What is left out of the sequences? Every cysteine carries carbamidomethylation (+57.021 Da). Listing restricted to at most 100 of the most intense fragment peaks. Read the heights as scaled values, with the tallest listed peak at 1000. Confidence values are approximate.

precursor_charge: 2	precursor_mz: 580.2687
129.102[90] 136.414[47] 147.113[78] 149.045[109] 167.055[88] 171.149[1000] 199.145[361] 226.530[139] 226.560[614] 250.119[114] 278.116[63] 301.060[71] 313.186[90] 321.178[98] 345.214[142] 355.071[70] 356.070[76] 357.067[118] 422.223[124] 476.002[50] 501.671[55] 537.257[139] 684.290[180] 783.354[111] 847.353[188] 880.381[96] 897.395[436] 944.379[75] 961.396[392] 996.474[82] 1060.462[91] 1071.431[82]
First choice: VVNYM[Oxidation]DTSSK
Confidence: 99%
Other contenders: none in contention
Modified residues: oxidation on M5; Formula: C48H78N12O19S; Monoisotopic mass: 1158.5227 Da; Cleavages seen: 8 of 9; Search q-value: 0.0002; Observed mass: 1158.523 Da; Order not fixed by the main ion series: none
Ions assigned: 129.10 (y1-H2O), 147.11 (y1), 171.15 (a2), 199.15 (b2), 250.12 (internal NY-CO), 278.12 (internal NY), 313.19 (b3), 321.18 (y3), 422.22 (y4), 537.26 (y5), 684.29 (y6), 783.35 (y7-CH4SO), 847.35 (y7), 897.40 (y8-CH4SO), 944.38 (y8-NH3), 961.40 (y8), 1060.46 (y9)

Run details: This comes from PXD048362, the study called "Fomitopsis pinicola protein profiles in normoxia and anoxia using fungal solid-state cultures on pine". Sample from Fomitopsis pinicola. The proteins were cleaved with trypsin. Instrument | Orbitrap Exploris 480.